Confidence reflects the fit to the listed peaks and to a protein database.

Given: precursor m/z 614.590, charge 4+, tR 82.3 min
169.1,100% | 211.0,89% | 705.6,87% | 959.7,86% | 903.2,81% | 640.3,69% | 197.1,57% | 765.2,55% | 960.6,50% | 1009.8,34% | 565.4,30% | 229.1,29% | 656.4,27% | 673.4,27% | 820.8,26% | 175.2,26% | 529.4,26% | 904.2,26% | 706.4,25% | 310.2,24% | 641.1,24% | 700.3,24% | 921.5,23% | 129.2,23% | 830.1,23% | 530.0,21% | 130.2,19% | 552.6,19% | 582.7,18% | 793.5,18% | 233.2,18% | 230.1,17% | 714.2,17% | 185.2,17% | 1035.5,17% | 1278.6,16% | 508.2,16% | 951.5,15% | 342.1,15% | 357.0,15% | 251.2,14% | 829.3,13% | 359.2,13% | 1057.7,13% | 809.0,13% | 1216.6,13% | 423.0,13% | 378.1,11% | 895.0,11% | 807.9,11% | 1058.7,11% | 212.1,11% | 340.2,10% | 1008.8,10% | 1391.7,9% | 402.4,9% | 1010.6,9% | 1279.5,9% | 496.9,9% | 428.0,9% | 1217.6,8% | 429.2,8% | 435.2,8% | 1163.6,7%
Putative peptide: [+42.0106]-SVLPVLFEHIDKNQDLYVKR (prob. 99%)
PTMs: acetylation on the N-terminus; Formula: C113H179N29O32; Theoretical neutral mass: 2454.3271 Da; Matched intensity: 39%; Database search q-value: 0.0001
Fragment assignments:
169.1,100% unknown | 211.0,89% unknown | 705.6,87% y17^3 | 959.7,86% y15^2 | 903.2,81% y14^2 | 640.3,69% y10^2 or y15^3 | 197.1,57% unknown | 765.2,55% y12^2 | 960.6,50% unknown | 1009.8,34% unknown | 565.4,30% y4 | 229.1,29% b2 | 656.4,27% unknown | 673.4,27% y16^3 | 820.8,26% unknown | 175.2,26% y1 | 529.4,26% unknown | 904.2,26% unknown | 706.4,25% unknown | 310.2,24% unknown | 641.1,24% unknown | 700.3,24% unknown | 921.5,23% y7 | 129.2,23% unknown | 830.1,23% unknown | 530.0,21% unknown | 130.2,19% unknown | 552.6,19% unknown | 582.7,18% unknown | 793.5,18% y6 | 233.2,18% unknown | 230.1,17% unknown | 714.2,17% unknown | 185.2,17% unknown | 1035.5,17% y8 | 1278.6,16% y10 | 508.2,16% unknown | 951.5,15% unknown | 342.1,15% b3 | 357.0,15% unknown | 251.2,14% unknown | 829.3,13% y13^2 | 359.2,13% unknown | 1057.7,13% y17^2 | 809.0,13% unknown | 1216.6,13% unknown | 423.0,13% unknown | 378.1,11% unknown | 895.0,11% unknown | 807.9,11% unknown | 1058.7,11% unknown | 212.1,11% unknown | 340.2,10% unknown | 1008.8,10% unknown | 1391.7,9% y11 | 402.4,9% y3 | 1010.6,9% unknown | 1279.5,9% y10 13C | 496.9,9% unknown | 428.0,9% unknown | 1217.6,8% unknown | 429.2,8% unknown | 435.2,8% unknown | 1163.6,7% unknown

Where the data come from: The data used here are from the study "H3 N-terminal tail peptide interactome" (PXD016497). The sample comes from Xenopus laevis. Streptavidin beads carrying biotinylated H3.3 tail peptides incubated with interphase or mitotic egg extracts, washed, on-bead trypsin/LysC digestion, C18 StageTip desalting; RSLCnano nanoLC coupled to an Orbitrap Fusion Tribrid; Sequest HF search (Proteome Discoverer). Recorded for this sample: material: egg extract; extract: biotinylated H3.3 N-terminal tail peptide pull-down, streptavidin beads. The sample was digested using trypsin. Fragmentation used: HCD. Fragment masses are of low resolution, good to about 0.5 m/z.